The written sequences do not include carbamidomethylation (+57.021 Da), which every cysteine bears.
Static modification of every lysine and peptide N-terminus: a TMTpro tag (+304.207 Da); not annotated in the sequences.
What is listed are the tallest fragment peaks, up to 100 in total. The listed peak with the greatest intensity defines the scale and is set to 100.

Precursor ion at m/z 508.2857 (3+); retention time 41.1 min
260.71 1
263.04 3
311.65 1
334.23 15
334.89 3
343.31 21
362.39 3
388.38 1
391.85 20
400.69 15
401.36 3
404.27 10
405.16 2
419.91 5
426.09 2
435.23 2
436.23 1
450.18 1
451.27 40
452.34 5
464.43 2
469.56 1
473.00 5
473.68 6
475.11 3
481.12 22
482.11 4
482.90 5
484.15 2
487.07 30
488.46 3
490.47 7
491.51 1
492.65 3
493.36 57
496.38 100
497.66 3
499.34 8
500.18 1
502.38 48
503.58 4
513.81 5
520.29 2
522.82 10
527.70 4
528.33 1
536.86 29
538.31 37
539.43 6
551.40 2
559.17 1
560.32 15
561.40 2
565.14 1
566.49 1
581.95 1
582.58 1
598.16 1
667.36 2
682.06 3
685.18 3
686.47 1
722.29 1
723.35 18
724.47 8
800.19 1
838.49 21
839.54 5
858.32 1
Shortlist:
1) VVGYDM[+15.9949]SK, probability 0.99
Mass error: -0.4 ppm | Bond coverage: 5 of 7 | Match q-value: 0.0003 | Protein: Sterol carrier protein 2 (Scp2, P32020) | Position in protein: 275-282 | Observed mass: 1521.835 Da
Fragment annotation: 343.31 y3(2+), 391.85 y4-H2O(2+), 400.69 y4(2+), 404.27 b1, 405.16 b1 M+1, 451.27 y1, 452.34 y1 M+1, 493.36 b6(2+), 502.38 parent-H2O(3+), 527.70 b7-H2O(2+), 536.86 b7(2+), 538.31 y2, 539.43 y2 M+1, 560.32 b3 or y7(2+), 723.35 b4, 724.47 b4 M+1, 838.49 b5, 839.54 b5 M+1

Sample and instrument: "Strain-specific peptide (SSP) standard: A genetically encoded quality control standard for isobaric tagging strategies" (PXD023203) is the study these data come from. In terms of species, the sample is from Mus musculus. Conditions of this sample: material: liver; mixed channels: liver from 8 mouse strains (129S1/SvImJ, A/J, C57BL/6J, CAST/EiJ, NOD/ShiLtJ, NZO/HlLtJ, PWK/PhJ, WSB/EiJ). Proteolysis: trypsin. Instrument used: Orbitrap Eclipse. Fragmentation used: CID. The fragment scans are low resolution (about ±0.5 m/z).